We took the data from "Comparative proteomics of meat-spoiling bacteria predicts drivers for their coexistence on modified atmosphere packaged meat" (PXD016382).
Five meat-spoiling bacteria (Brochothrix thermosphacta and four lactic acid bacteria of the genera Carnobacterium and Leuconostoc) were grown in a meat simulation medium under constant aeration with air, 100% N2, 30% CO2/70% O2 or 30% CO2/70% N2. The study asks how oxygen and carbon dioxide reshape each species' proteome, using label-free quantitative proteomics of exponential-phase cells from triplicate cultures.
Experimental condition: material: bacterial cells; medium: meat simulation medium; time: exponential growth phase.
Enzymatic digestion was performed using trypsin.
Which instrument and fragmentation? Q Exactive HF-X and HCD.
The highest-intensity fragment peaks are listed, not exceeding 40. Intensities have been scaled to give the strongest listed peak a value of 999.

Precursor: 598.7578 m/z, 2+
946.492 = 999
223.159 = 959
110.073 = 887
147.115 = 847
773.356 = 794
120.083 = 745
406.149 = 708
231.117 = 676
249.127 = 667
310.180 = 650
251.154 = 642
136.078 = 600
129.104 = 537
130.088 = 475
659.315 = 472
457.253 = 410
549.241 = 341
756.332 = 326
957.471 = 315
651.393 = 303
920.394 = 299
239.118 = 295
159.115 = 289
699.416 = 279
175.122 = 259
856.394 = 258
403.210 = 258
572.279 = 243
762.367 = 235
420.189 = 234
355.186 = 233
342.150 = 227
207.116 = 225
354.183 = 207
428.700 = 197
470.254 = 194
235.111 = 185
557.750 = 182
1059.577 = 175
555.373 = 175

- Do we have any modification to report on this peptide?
  Yes, it carries oxidation on M3.

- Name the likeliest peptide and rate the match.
  EFM[+15.9949]NSDFYK, probability 0.99

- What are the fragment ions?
  147.115 is y(1), 773.356 is y(6), 120.083 is Imm-F, 406.149 is b(3)-H2O, 249.127 is a(2), 310.180 is y(2), 136.078 is Imm-Y, 129.104 is y(1)-H2O, 130.088 is y(1)-NH3, 659.315 is y(5), 457.253 is y(3), 756.332 is y(6)-NH3, 920.394 is y(7), 856.394 is y(7)-CH4SO, 572.279 is y(4)

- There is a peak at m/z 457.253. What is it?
  Ion y(3) is the peak at m/z 457.253: the last 3 residues (FYK), charge 1+.

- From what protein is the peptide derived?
  Uncharacterized protein (CNY62_02905, A0A291BW23, Brochothrix thermosphacta), residues 965 to 973.

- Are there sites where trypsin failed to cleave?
  No, none.

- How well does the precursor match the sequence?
  The deviation from the calculated m/z of 598.7501 is +12.9 ppm.